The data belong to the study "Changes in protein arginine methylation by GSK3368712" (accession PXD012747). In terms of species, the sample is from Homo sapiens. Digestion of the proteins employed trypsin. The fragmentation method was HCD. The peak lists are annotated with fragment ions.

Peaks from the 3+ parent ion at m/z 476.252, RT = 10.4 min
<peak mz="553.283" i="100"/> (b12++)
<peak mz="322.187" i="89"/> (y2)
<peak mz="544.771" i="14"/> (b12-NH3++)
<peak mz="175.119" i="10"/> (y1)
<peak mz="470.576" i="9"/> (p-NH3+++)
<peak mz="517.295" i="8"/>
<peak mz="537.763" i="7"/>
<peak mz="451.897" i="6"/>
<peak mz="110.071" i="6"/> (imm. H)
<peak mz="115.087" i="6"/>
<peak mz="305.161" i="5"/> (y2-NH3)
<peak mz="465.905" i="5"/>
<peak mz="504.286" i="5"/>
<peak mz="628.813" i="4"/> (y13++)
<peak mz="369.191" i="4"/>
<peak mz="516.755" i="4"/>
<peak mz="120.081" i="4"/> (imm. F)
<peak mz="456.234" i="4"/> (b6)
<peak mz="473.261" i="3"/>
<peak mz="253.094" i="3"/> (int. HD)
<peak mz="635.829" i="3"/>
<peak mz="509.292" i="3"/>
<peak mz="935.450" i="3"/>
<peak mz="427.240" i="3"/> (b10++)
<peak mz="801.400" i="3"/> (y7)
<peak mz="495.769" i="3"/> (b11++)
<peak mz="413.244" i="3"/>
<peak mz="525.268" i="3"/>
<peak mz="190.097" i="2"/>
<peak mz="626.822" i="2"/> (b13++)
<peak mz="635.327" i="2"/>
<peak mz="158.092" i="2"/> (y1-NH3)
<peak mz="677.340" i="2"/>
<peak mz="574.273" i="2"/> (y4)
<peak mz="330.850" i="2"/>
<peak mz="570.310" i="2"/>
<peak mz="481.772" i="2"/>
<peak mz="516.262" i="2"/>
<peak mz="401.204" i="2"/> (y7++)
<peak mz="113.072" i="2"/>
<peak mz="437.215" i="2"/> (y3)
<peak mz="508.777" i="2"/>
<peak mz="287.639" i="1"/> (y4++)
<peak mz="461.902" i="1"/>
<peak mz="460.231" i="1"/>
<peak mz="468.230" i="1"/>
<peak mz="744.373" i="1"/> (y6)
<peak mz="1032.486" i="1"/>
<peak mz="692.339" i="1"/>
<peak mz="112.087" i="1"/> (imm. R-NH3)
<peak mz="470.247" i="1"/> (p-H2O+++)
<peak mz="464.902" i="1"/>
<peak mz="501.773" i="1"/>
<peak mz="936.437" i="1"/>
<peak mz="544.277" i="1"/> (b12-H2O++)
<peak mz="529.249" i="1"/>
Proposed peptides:
#1 R(+14.02)GGGGGR(+14.02)GGLHDFR, probability 85%
Modified residues: methylation on R1 and methylation on R7
Formula: C59H95N25O17
Calculated mass: 1425.7338 Da
Bonds covered: 8 of 13
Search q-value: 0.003
Protein's organism: Homo sapiens
Order not fixed by the main ion series: G9-L10